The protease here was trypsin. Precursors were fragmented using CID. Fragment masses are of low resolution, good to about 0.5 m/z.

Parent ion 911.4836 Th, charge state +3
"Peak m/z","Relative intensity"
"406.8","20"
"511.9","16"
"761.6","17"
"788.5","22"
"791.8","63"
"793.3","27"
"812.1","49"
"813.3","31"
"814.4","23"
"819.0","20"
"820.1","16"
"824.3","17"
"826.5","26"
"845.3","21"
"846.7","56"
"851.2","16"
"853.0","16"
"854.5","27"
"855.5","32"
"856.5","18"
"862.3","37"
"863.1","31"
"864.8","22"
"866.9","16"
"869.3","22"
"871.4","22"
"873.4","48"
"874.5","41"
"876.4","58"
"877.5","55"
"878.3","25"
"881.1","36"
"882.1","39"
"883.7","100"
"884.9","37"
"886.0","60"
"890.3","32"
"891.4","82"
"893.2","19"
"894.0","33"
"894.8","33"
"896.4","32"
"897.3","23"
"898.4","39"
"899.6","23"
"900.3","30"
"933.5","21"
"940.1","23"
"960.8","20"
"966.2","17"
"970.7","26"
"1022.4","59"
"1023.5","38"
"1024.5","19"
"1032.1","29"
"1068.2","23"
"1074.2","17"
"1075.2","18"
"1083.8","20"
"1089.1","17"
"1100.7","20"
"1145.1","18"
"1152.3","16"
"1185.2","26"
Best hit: [Carbamidomethyl]-VASVYESPGFFLNLEPIPGALDALR
Chance of being right: 0.35
Neutral mass: 2731.429 Da
What each peak is:
- 791.8: b14^2
- 1022.4: y10
- 812.1: y8
- 1023.5: y10 isotope
- 890.3: b8
- 813.3: y8 isotope
- 793.3: b7
- 970.7: y18^2
- 960.8: b17^2
- 406.8: y8^2
- 511.9: y10^2